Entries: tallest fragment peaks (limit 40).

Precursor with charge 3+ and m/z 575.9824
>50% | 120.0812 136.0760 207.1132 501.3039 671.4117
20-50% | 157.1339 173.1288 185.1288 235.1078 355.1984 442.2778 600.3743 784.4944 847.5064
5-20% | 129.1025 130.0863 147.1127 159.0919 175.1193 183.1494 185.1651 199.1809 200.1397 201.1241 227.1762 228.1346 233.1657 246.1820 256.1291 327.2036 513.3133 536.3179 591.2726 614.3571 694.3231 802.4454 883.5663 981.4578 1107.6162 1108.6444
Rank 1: AYFSAATMVIAVPTGVK
Estimated confidence: 99%
Mods: none; Theoretical neutral mass: 1724.9171 Da; Intensity explained: 68%; Bond coverage: 8 of 16
Peak assignments: 120.0812 is imm(F) | 129.1025 is y1-18 | 130.0863 is y1-17 | 136.0760 is imm(Y) | 147.1127 is y1 | 157.1339 is internal IA-28 | 185.1288 is internal IA | 207.1132 is a2 | 235.1078 is b2 | 246.1820 is y2 | 256.1291 is internal PTG | 327.2036 is y7-18^2 | 355.1984 is internal VPTG | 442.2778 is y9^2 | 501.3039 is y5 | 600.3743 is y6 | 671.4117 is y7 | 694.3231 is b7-18 | 784.4944 is y8 | 883.5663 is y9

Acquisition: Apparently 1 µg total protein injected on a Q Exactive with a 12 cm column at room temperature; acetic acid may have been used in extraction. Digestion was done with trypsin. Fragmentation = HCD.